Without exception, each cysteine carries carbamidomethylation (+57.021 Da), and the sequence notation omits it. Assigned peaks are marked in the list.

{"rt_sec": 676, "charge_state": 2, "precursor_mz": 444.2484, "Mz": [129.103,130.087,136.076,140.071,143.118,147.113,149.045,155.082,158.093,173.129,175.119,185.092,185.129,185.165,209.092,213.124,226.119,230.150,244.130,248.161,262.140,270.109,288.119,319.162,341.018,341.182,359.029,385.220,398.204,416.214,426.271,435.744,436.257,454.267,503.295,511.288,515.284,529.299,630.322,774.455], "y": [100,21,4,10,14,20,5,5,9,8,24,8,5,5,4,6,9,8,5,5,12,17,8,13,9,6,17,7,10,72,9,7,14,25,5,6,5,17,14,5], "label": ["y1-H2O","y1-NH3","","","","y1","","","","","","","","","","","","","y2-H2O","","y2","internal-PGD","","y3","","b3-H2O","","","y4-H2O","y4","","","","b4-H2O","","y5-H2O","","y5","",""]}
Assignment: ETKLPGDK
Confidence: 99%
Precursor error: +7.0 ppm
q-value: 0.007
Order not shown by the fragments: E1-K3

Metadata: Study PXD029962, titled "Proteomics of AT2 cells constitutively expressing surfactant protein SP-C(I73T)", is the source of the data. Taxonomy: Mus musculus. Conditions of this sample: strain: C57BL/6J; material: isolated lung alveolar type 2 cells; genotype: Sftpc I73T knock-in (I73T/CreERT). Enzymatic digestion was performed using trypsin. Fragment spectra were generated by HCD and measured on Q Exactive HF.